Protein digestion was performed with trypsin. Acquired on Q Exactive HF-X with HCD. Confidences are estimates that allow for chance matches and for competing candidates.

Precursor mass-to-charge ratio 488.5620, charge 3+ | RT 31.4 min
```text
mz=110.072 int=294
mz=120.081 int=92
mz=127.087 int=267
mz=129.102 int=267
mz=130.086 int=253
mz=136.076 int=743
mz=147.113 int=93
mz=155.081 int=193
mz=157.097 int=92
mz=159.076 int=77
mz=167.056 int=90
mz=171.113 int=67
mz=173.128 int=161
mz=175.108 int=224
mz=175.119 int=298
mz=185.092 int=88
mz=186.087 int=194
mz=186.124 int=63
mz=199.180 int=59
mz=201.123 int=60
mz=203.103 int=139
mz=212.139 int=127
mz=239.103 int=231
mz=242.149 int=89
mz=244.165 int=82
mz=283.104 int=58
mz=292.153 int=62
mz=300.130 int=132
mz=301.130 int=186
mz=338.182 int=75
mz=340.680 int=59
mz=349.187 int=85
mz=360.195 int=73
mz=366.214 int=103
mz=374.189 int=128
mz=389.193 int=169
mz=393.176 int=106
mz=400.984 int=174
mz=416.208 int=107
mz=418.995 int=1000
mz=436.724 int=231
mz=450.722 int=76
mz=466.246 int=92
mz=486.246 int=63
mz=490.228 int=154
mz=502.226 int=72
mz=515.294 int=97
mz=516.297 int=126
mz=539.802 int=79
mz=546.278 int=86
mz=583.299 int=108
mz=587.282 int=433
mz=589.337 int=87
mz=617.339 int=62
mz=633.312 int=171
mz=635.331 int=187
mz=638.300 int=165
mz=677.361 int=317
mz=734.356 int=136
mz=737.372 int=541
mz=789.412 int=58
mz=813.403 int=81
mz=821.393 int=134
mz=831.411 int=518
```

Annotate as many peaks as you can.
110.072 [Imm-H]; 120.081 [Imm-F]; 175.108 [a2]; 175.119 [y1]; 185.092 [b2-H2O]; 203.103 [b2]; 300.130 [internal GQN]; 416.208 [y7²⁺]; 502.226 [b5]; 546.278 [y4]; 633.312 [y5]; 734.356 [y6]; 813.403 [y7-H2O]; 831.411 [y7]

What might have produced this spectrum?
TTGQNMPTSSFHR
Estimated confidence: very strong, 99%
Alternative assignments: none

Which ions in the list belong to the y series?
y1, y4, y5, y6 and y7.

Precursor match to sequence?
From the calculated m/z, 488.5614, an error of +1.3 ppm follows.